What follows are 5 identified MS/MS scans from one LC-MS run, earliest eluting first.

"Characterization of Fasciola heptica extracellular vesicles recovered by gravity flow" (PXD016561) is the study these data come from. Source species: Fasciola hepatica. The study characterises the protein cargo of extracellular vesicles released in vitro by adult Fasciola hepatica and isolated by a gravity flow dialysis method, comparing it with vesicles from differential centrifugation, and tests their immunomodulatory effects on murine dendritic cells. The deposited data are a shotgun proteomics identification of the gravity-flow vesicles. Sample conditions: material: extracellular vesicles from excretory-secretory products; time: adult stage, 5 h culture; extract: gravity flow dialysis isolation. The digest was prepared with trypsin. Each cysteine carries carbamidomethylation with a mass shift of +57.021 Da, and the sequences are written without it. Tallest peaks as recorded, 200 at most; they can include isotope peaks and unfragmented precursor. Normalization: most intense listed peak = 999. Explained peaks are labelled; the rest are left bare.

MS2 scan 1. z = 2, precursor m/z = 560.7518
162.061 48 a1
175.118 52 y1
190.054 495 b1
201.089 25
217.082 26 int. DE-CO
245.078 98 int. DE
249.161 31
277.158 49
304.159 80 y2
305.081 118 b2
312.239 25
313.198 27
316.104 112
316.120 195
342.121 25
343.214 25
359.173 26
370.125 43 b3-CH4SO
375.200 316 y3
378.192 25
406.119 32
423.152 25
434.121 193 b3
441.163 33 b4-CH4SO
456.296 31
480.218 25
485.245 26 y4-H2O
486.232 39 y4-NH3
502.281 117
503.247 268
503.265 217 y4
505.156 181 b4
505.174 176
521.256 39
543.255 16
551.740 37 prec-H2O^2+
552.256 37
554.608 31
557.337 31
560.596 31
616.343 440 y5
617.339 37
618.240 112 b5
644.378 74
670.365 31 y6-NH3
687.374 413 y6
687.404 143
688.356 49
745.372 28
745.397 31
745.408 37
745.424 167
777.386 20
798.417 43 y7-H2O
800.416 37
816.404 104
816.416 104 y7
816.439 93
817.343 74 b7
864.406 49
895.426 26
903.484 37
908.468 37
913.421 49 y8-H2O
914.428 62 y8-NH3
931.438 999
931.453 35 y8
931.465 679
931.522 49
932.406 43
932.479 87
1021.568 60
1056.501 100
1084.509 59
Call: [Acetyl]-M[Oxidation]DEALQAER [99%]

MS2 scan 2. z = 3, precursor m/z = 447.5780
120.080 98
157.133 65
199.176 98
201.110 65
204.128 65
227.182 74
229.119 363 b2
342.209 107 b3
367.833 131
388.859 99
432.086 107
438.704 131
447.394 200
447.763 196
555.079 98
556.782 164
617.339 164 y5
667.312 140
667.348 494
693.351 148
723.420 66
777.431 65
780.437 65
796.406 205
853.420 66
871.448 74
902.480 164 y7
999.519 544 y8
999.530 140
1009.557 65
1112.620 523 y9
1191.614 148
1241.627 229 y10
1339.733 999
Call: VEIPERDLVDR [90%]

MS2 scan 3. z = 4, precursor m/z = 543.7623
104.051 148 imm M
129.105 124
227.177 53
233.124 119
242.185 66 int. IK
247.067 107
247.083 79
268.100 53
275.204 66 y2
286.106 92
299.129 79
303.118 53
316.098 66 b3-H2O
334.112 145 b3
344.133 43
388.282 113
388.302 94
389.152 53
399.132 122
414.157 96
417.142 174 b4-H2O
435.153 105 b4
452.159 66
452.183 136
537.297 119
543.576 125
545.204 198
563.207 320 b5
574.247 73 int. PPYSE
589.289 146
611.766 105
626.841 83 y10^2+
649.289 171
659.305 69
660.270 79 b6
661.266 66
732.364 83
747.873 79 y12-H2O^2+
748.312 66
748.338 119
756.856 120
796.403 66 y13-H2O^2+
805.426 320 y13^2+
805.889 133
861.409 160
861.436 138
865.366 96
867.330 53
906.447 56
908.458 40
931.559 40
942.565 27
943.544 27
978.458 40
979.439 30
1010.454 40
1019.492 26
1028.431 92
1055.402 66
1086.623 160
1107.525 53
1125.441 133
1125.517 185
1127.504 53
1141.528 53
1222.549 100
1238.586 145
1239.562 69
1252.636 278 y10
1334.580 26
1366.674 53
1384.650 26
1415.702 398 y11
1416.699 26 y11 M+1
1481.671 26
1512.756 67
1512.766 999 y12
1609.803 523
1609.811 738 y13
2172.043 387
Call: MDSTQPPYSETRFEDIKK [90%]

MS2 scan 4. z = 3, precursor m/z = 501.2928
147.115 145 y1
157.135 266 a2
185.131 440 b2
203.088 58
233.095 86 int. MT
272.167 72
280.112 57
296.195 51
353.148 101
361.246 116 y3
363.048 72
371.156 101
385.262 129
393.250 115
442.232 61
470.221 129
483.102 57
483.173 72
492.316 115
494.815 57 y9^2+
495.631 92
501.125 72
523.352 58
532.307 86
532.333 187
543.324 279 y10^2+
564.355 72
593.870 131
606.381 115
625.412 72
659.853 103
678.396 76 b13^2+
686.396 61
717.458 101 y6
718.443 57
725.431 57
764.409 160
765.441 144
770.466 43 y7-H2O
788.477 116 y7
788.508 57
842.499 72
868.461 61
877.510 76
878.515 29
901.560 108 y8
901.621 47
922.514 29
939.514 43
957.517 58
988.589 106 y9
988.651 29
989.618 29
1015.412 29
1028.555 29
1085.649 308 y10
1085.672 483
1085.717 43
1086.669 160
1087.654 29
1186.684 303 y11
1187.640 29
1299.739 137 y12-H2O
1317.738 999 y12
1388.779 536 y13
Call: LAMTPSLALKDTLK [99%]

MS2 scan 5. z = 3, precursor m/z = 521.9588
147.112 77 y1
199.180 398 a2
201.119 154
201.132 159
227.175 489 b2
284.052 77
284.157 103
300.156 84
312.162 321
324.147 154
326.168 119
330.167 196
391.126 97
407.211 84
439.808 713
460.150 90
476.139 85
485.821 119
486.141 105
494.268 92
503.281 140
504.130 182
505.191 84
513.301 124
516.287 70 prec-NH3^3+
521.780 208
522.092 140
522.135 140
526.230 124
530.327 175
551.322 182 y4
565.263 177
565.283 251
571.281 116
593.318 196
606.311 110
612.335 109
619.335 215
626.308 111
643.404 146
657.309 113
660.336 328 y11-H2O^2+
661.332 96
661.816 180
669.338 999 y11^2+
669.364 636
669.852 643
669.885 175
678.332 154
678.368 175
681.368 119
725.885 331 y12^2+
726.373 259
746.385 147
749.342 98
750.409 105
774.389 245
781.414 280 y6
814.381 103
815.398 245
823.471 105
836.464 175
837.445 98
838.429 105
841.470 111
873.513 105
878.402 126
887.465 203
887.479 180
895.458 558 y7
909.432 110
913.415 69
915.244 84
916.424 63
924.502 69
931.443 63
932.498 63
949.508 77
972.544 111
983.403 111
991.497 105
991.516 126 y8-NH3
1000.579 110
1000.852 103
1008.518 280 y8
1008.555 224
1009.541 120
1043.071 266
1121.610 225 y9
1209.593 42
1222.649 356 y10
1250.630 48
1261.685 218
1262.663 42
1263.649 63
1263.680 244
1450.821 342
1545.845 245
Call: LLDTILNTEEFKK [99%]